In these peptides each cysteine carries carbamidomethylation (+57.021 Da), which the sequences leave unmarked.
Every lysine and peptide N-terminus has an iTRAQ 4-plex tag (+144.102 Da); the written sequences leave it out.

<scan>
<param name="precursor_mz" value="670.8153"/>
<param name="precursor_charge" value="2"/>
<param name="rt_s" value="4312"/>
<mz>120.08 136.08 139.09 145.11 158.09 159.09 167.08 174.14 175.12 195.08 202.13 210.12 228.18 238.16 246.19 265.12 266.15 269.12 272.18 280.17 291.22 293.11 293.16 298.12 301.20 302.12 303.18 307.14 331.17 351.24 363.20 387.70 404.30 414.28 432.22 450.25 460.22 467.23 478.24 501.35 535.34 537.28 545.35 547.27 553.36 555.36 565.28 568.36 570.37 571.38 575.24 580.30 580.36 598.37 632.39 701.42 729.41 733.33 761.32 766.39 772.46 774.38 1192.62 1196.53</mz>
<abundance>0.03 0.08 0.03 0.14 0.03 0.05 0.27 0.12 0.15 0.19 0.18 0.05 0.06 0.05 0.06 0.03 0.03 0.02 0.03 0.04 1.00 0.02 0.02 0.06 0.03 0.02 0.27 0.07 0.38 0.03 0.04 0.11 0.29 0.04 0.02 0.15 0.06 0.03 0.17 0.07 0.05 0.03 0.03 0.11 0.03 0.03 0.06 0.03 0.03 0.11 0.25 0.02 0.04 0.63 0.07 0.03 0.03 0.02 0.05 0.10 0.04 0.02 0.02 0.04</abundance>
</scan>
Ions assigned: y1+ 175.12, y3+ 467.23, y4+ 580.30, y5+ 766.39, b1+ 202.13, b2+ 331.17, b3+ 460.22, b4+ 575.24, b5+ 761.32, y1-NH3+ 158.09, a1+ 174.14, a2+ 303.18, a3+ 432.22, a5+ 733.33, imm. Y 136.08, imm. W 159.09, cleaved tag 145.11
Proposed sequence: GEEDWLYER (prob. 0.99)
Elemental formula: C57[13C]3H85N14[15N]O20; Monoisotopic mass: 1339.6166 Da; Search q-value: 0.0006; Neutral mass: 1339.616 Da; Residues the ladder does not order: Y7-E8

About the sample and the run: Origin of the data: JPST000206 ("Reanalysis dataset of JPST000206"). The sample originates from Homo sapiens. Recorded for this sample: strain: HCT116; material: cells; extract: IMAC phosphopeptide enrichment; itraq mix: metastatic clone (116, 117) and non-metastatic parent clone (114, 115). Cleaved with trypsin. Tandem mass spectra were obtained on LTQ Orbitrap Velos.